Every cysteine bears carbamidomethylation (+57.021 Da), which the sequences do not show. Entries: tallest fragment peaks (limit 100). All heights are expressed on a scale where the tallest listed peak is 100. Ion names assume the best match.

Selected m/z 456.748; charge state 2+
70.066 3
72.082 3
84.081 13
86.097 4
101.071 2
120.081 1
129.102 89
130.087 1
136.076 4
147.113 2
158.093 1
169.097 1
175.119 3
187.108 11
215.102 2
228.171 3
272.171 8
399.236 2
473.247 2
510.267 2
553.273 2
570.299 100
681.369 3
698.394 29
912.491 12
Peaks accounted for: 175.119: y(1) +R, 272.171: y(2) +P, 473.247: y(5) +GSG, 570.299: y(6) +P, 698.394: y(7) +K, 399.236: y(8)^2 +V, 215.102: b(2) +DV, 158.093: y(1)-NH3, 553.273: y(6)-NH3, 681.369: y(7)-NH3, 187.108: a(2), 912.491: precursor, 228.171: internal-VK, 70.066: imm P, 72.082: imm V, 84.081: imm K-NH3
Candidates, best first: {"DVKPGSGPR": 0.99}
Modified residues: none; Chemical formula: C38H65N13O13; Matched intensity: 65%; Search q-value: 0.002; Precursor neutral mass: 911.481 Da; Cleavage: one end was not made by the enzyme

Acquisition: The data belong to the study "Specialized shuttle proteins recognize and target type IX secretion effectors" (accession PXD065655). Biological source: Flavobacterium johnsoniae. Cells cross-linked with DSSO, lysed in DDM, anti-GFP agarose pull-down, short SDS-PAGE stacking, in-gel trypsin digest; nanoLC C18 50 cm, Q Exactive Plus, data-dependent top-10 HCD, label-free quantification. Peptides were generated by digestion with trypsin. The instrument was Q Exactive Plus. These are deconvoluted peaks, so an ion of higher charge, the precursor included, can appear at its 1+ m/z.